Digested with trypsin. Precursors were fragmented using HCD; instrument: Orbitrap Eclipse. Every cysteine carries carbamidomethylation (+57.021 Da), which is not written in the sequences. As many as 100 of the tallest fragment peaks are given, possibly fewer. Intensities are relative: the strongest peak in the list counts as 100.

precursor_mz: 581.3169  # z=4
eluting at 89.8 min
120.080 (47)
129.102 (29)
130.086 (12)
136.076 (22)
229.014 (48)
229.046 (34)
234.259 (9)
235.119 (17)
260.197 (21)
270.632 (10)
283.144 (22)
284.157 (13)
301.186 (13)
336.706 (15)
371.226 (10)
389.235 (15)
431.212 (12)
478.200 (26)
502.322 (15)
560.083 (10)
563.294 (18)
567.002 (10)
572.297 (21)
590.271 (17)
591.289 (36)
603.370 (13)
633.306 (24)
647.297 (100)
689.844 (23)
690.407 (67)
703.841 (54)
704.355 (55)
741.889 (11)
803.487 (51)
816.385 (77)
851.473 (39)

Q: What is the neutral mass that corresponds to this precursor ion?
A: Computed: 2321.238 Da. Method: (m/z − 1.00728) × 4.

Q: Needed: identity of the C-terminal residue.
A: Lysine [K].

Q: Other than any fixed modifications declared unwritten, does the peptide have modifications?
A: No reportable modification.

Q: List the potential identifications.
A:
1) LDVNKMDPHENILLSTLEIK [almost certain, 99%]

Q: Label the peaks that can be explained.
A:
b11^2+: 647.297
b7: 816.385
y6: 690.407
b12^2+: 703.841
y7: 803.487
int. PHENI: 591.289
y1-18: 129.102
int. PHEN: 478.200
y2: 260.197
int. PH: 235.119
b10^2+: 590.271
y6-18^2+: 336.706
y4: 502.322
y3: 389.235
y5: 603.370
y1-17: 130.086
int. STLE: 431.212
y3-18: 371.226

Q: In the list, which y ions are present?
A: y2, y3, y4, y5, y6 and y7.

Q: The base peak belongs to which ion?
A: The ion b11^2+ gives the peak at m/z 647.297; it corresponds to the first 11 residues (LDVNKMDPHEN), charge 2+.